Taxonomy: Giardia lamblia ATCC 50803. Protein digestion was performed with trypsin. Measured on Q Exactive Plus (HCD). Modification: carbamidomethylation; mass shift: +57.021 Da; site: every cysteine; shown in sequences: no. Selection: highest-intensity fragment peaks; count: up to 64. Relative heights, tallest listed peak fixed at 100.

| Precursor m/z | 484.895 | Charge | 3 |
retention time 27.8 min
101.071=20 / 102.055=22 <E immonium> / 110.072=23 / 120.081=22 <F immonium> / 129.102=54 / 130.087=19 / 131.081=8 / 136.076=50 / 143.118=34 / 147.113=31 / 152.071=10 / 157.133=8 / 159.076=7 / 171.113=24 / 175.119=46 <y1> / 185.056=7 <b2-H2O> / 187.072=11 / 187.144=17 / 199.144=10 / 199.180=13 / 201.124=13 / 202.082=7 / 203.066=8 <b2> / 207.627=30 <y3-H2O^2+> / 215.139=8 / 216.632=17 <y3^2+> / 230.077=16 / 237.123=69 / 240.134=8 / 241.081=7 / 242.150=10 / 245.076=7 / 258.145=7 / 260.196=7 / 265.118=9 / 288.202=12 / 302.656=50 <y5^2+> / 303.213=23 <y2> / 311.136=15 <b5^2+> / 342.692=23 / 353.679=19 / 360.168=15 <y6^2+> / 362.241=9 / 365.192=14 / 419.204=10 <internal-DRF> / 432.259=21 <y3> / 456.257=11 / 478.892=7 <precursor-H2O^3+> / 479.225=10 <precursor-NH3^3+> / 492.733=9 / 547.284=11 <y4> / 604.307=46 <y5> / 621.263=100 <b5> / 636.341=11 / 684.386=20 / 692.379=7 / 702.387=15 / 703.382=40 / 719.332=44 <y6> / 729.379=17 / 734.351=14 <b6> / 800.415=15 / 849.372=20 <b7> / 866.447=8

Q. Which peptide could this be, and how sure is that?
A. SDRFDIDGDEKR (0.99)

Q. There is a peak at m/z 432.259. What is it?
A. m/z 432.259 is y3: the last 3 residues (EKR), charge 1+.

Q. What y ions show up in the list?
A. y1, y2, y3, y4, y5 and y6.